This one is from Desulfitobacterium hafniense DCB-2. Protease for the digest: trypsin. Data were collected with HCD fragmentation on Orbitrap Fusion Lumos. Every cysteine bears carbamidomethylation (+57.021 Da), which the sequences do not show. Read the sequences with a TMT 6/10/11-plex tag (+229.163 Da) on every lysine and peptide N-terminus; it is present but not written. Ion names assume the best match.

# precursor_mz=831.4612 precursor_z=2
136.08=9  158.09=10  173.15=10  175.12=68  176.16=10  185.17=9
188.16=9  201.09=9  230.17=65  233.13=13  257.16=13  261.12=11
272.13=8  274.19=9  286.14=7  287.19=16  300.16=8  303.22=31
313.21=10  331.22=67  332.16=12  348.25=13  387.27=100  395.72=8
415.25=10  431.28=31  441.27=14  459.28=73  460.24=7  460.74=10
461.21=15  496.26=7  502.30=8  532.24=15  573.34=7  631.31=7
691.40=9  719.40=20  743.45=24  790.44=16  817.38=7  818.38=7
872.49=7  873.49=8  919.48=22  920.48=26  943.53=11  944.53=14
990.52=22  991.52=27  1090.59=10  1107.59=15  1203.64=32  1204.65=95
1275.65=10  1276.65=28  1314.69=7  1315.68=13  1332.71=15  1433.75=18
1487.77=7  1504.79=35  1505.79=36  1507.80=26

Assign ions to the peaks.
175.12 -> y1 +R | 274.19 -> y2 +V | 387.27 -> y3 +L | 502.30 -> y4 +D | 573.34 -> y5 +A | 743.45 -> y7 +AV | 872.49 -> y8 +E | 943.53 -> y9 +A | 1203.64 -> y11 +PY | 331.22 -> b1 +T | 459.28 -> b2 +Q | 719.40 -> b4 +PY | 790.44 -> b5 +A | 919.48 -> b6 +E | 990.52 -> b7 +A | 1275.65 -> b10 +VAD | 158.09 -> y1-NH3 | 257.16 -> y2-NH3 | 1314.69 -> y12-NH3 | 441.27 -> b2-H2O | 303.22 -> a1 | 431.28 -> a2 | 691.40 -> a4 | 201.09 -> int. AE | 233.13 -> int. PY-CO | 261.12 -> int. PY | 272.13 -> int. AEA | 286.14 -> int. VAD | 300.16 -> int. EAV | 332.16 -> int. PYA | 461.21 -> int. PYAE | 532.24 -> int. PYAEA | 631.31 -> int. PYAEAV | 136.08 -> Y immonium | 230.17 -> intact tag | 944.53 -> y9 isotope | 991.52 -> b7 isotope

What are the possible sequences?
TQPYAEAVADLVR
Match confidence: 0.99

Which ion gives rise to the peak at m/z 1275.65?
The peak at m/z 1275.65 is the ion b10, which here means the first 10 residues (TQPYAEAVAD), charge 1+.

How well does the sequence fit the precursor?
Using the theoretical m/z of 831.4566, one obtains an error of +5.5 ppm.